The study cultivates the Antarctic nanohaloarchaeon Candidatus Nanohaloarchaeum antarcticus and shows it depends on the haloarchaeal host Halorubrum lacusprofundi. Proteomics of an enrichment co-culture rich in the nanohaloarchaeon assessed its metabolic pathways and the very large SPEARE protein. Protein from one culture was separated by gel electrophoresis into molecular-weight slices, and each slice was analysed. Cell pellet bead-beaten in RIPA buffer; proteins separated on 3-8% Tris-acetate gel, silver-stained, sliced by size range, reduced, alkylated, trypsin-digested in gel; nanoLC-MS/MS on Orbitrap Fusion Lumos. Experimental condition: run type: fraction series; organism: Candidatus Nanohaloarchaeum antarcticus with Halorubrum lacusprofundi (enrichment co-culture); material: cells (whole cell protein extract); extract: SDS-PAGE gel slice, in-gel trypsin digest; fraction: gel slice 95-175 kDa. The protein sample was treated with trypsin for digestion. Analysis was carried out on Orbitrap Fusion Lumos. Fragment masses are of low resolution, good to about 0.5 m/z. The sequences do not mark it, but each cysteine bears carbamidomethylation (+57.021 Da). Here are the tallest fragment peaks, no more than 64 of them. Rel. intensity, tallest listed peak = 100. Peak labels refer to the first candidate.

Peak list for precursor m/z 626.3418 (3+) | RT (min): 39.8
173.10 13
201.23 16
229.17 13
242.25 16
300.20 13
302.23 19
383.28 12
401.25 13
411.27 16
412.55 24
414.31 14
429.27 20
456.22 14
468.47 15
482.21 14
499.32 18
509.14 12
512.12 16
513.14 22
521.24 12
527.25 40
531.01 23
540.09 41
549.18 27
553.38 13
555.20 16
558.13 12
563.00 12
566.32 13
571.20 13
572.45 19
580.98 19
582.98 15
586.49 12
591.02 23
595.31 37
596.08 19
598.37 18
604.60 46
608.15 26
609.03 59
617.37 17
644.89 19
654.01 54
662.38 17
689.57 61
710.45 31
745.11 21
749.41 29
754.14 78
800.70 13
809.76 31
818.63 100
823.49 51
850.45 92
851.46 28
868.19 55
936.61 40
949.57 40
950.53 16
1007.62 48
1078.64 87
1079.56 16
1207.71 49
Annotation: 401.25 [y3]; 201.23 [y3 2+]; 595.31 [y5]; 710.45 [y6]; 823.49 [y7]; 936.61 [y8]; 1007.62 [y9]; 1078.64 [y10]; 540.09 [y10 2+]; 1207.71 [y11]; 604.60 [y11 2+]; 654.01 [y12 2+]; 689.57 [y13 2+]; 754.14 [y14 2+]; 818.63 [y15 2+]; 868.19 [y16 2+]; 242.25 [b3]; 571.20 [b6]; 383.28 [y3-H2O]; 531.01 [y10-H2O 2+]; 644.89 [y12-H2O 2+]; 745.11 [y14-H2O 2+]; 482.21 [b5-H2O]; 553.38 [b6-H2O]; 1079.56 [y10 iso1]
What it could be:
- AAVEEAVEAALLDHGLIR: 99%
Theoretical neutral mass: 1876.0054 Da
Precursor mass error: -1.0 ppm
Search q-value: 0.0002